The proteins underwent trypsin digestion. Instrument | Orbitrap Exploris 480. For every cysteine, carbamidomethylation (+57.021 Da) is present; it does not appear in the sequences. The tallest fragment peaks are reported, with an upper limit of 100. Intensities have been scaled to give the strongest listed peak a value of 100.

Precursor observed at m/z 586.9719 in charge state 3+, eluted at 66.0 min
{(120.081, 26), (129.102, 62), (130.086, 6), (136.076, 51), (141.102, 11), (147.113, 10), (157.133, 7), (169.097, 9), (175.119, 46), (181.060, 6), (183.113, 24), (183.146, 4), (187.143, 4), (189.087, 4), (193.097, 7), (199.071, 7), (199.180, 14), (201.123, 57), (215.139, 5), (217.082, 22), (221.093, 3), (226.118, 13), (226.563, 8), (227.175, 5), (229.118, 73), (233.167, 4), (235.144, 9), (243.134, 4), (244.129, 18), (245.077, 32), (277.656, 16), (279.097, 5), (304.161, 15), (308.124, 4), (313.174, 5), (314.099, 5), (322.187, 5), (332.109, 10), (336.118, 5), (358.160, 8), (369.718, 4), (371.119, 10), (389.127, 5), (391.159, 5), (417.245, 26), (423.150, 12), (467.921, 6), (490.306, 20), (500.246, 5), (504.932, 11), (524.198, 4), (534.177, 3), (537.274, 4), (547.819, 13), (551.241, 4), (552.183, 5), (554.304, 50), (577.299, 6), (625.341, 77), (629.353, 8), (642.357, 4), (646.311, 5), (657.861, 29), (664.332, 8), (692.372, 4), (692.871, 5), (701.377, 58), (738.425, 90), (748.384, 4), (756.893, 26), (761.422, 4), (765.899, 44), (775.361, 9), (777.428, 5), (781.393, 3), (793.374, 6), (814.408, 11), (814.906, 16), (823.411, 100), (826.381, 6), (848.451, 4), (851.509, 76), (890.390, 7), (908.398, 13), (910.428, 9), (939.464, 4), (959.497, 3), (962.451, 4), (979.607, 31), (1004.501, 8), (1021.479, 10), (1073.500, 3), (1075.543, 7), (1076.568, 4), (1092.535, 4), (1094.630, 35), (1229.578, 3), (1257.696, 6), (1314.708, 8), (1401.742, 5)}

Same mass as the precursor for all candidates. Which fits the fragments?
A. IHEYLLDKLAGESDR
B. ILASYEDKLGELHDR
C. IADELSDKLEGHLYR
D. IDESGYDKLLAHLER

D, IDESGYDKLLAHLER. b and y ion matches: 2 for A, 3 for B, 2 for C and 26 for D.

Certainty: 99%
Fragment ions: 175.12: y1 +R, 304.16: y2 +E, 417.25: y3 +L, 554.30: y4 +H, 277.66: y4(2+), 625.34: y5 +A, 313.17: y5(2+), 738.43: y6 +L, 369.72: y6(2+), 851.51: y7 +L, 979.61: y8 +K, 490.31: y8(2+), 1094.63: y9 +D, 547.82: y9(2+), 1257.70: y10 +Y, 629.35: y10(2+), 1314.71: y11 +G, 657.86: y11(2+), 1401.74: y12 +S, 701.38: y12(2+), 467.92: y12(3+), 765.90: y13(2+) +E, 823.41: y14(2+) +D, 229.12: b2 +ID, 358.16: b3 +E, 908.40: b8, 1021.48: b9 +L, 537.27: y4-17, 692.37: y12-18(2+), 756.89: y13-18(2+), 814.41: y14-18(2+), 814.91: y14-17(2+), 890.39: b8-18, 201.12: a2, 189.09: internal-ES-28, 193.10: internal-GY-28, 199.07: internal-ES-18, 199.18: internal-LL-28, 215.14: internal-LE-28, 217.08: internal-ES, 221.09: internal-GY, 227.18: internal-LL, 243.13: internal-LE, 244.13: internal-DK, 245.08: internal-DE, 279.10: internal-YD, 308.12: internal-SGY, 314.10: internal-DES-18, 322.19: internal-LAH, 332.11: internal-DES, 336.12: internal-GYD, 389.13: internal-DESG, 423.15: internal-SGYD, 136.08: imm Y, 692.87: y12-18(2+) iso1